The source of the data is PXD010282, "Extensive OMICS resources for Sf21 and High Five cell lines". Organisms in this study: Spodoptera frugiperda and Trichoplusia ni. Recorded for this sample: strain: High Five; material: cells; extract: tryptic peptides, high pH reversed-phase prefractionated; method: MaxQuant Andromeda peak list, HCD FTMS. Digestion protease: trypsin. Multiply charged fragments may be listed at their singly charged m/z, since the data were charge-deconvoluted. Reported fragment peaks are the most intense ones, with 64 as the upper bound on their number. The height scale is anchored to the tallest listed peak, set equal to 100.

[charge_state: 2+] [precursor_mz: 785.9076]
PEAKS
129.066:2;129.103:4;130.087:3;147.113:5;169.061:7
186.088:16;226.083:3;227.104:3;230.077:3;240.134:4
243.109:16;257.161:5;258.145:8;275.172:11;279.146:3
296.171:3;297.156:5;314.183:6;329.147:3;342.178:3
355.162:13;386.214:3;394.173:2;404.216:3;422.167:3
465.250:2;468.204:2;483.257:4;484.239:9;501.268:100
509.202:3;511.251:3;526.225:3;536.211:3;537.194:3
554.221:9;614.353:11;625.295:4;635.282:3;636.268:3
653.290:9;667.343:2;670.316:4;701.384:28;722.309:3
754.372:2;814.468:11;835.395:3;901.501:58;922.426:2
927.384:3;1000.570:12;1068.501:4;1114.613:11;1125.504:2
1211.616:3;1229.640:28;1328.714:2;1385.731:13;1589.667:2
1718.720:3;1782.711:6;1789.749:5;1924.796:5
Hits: {"GQGVDNVSISLPEQK": 0.99}
Mods: none | Elemental formula: C66H111N19O25 | Bonds covered: 13 of 14 | Neutral mass: 1569.801 Da
Matched peaks:
m/z 501.268: y4
m/z 901.501: y8
m/z 701.384: y6
m/z 1229.640: y11
m/z 186.088: b2
m/z 243.109: b3
m/z 1385.731: y13
m/z 355.162: internal-PEQ
m/z 1000.570: y9
m/z 275.172: y2
m/z 614.353: y5
m/z 1114.613: y10
m/z 814.468: y7
m/z 484.239: y4-NH3
m/z 554.221: b6-NH3
m/z 653.290: b7-NH3
m/z 258.145: y2-NH3
m/z 169.061: b2-NH3
m/z 314.183: a4
m/z 147.113: y1
m/z 257.161: y2-H2O
m/z 483.257: y4-H2O
m/z 129.103: y1-H2O
m/z 670.316: b7
m/z 227.104: internal-PE
m/z 329.147: internal-VDN
m/z 226.083: b3-NH3
m/z 230.077: internal-DN
m/z 404.216: y3
m/z 130.087: y1-NH3
m/z 342.178: b4
m/z 1328.714: y12